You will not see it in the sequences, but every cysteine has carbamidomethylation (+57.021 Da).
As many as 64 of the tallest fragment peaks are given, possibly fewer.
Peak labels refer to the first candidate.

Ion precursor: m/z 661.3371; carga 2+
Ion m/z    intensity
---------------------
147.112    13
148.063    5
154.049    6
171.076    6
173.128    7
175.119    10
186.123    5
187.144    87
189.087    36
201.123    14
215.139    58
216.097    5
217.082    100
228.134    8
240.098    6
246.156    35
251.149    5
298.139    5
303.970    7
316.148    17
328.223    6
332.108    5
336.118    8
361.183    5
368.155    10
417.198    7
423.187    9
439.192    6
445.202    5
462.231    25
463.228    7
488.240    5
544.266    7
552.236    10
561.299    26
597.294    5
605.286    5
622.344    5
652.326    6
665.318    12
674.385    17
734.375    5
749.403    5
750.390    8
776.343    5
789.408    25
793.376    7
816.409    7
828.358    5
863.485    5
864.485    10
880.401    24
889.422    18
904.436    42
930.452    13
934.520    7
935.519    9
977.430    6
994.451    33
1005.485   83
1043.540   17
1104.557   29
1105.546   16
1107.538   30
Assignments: 147.112 [y1], 187.144 [a2], 215.139 [b2], 328.223 [b3], 423.187 [y3], 552.236 [y4], 652.326 [p-18^2], 665.318 [y5], 776.343 [y6-17], 793.376 [y6], 816.409 [y7-64], 880.401 [y7], 930.452 [y8-64], 977.430 [y8-17], 994.451 [y8], 1043.540 [y9-64], 1107.538 [y9]
Potential peptides: {"TLLNSQLEM[+15.9949]EK": 0.99}
Mass error: +0.1 ppm
Matched intensity: 33%
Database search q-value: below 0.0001
Organism: Bos taurus
Measured neutral mass: 1320.660 Da
Probably co-isolated: SEVTDDLVTDAR (2+, m/z 660.82): 175.119 [y1], 217.082 [b2], 246.156 [y2], 316.148 [b3], 361.183 [y3], 417.198 [b4], 462.231 [y4], 561.299 [y5], 674.385 [y6], 789.408 [y7], 904.436 [y8], 1005.485 [y9], 1104.557 [y10]

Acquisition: Taxon: Bos taurus. Testis tissue homogenized, digested with PreOmics iST kit; label-free DDA on Q Exactive HF-X with M-Class UPLC, C18 column, 85 min gradient. The sample: material: testes parenchyma. Digest: trypsin. MS2 fragmentation method: HCD.